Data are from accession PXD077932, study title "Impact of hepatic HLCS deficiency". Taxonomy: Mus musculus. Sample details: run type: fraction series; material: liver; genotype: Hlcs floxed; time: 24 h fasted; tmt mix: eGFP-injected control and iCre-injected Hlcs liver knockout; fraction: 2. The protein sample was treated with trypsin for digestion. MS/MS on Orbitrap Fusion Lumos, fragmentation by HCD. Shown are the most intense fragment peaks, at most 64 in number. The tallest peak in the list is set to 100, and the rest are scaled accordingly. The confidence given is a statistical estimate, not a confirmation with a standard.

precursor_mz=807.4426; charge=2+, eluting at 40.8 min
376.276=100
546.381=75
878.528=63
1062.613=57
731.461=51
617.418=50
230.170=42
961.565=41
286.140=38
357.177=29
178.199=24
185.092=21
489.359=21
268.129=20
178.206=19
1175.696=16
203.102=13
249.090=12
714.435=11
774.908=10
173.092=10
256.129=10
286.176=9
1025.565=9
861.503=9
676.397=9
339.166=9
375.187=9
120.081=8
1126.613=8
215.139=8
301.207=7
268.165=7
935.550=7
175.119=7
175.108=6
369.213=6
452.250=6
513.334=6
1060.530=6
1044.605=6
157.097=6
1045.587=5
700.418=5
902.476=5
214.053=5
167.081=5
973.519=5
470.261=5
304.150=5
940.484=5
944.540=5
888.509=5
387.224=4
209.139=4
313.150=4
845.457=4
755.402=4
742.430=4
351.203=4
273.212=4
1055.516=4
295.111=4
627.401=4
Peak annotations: 376.276 y1+ | 546.381 y3+ | 878.528 y6+ | 1062.613 y8-CH4SO+ | 731.461 y5+ | 617.418 y4+ | 230.170 whole tag | 961.565 y7-CH4SO+ | 286.140 b3-H2O+ | 357.177 b4-H2O+ | 185.092 b2-H2O+ | 489.359 y2+ | 1175.696 y9-CH4SO+ | 203.102 b2+ | 249.090 internal TM[Oxidation] | 714.435 y5-NH3+ | 173.092 internal TA | 286.176 internal TAL | 1025.565 y7+ | 861.503 y6-NH3+ | 375.187 b4+ | 120.081 imm F | 1126.613 y8+ | 215.139 internal LT | 268.165 internal TAL-H2O | 175.108 a2+ | 470.261 b5-H2O+ | 304.150 b3+ | 387.224 internal TTAL | 295.111 internal M[Oxidation]F
Proposed sequence: TTTALTM[Oxidation]FNAGIK[TMT6plex]
P(correct): 0.99
Other candidates: none
Modifications: oxidation on M7 and a TMT 6/10/11-plex tag on K13
Formula: C68[13C]4H121N16[15N]O22S
Calculated mass: 1612.8697 Da
Taxon: Mus musculus
Neutral mass: 1612.871 Da
Residues the ladder does not order: none